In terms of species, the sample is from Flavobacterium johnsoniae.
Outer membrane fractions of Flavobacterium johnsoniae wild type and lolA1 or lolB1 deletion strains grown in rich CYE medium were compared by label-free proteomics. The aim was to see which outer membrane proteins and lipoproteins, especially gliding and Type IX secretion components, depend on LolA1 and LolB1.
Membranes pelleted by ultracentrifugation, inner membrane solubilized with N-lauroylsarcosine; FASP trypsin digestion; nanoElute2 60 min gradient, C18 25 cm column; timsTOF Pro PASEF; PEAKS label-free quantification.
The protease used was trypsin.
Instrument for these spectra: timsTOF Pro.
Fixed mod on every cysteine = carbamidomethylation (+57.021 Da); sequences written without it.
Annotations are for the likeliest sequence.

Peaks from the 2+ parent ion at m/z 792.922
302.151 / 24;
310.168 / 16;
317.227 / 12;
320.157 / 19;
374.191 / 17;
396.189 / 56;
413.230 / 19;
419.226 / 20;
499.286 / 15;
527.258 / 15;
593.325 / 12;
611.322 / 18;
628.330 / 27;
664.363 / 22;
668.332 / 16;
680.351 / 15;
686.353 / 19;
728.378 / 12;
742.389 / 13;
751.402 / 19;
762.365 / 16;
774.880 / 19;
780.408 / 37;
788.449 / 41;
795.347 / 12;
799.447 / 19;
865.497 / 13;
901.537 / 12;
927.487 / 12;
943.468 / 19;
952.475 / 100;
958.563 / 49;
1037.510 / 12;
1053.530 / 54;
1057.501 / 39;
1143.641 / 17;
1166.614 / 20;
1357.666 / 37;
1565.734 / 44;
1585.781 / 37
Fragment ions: 664.363 y6 | 751.402 y7 +S | 952.475 y10 +GGS | 1053.530 y11 +T | 527.258 y11 2+ | 1166.614 y12 +L | 320.157 b3 +FTA | 419.226 b4 +V | 302.151 b3-H2O
Top hit: FTAVLTGGSSPSGIYK
ID confidence: 90%
Elemental formula: C72H113N17O23
Calculated monoisotopic mass: 1583.8195 Da
Bond coverage: 6 of 15
Source protein: 6-phosphogluconolactonase (pgl, A5FAH5)
Residues: 33-48
Species: Flavobacterium johnsoniae
Another precursor seems to contribute: TIVENAGLEGSVVVAK (2+, m/z 793.44): 628.330 b6 | 788.449 y8 | 901.537 y9 | 1143.641 y12